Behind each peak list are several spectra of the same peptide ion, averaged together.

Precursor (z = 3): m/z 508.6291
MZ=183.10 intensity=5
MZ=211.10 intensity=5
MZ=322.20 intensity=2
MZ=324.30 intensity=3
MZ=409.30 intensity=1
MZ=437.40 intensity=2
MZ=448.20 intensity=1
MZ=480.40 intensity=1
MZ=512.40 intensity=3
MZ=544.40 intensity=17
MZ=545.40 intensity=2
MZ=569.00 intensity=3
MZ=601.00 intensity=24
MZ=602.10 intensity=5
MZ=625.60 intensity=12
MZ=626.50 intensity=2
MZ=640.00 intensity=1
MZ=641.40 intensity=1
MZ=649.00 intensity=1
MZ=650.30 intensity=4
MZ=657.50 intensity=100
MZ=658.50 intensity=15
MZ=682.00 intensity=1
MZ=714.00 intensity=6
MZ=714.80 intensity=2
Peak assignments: a2 at 183.10, b2 at 211.10, y2 at 322.20, b3 at 324.30, b4 at 437.40, y9^2 at 544.40, y10^2 at 601.00, y11^2 at 657.50, y12^2 at 714.00
Peptide matches:
1. PILIGRPNVIEM[Oxidation]R, probability 0.99
Molecular formula: C67H118N20O18S
Calculated monoisotopic mass: 1522.8654 Da
Bonds covered: 5 of 12
Residues whose order the peaks leave open: G5-E11, M12-R13

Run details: The biological material was derived from Escherichia coli. Precursors were fragmented using CID. Fragment masses are of low resolution, good to about 0.5 m/z.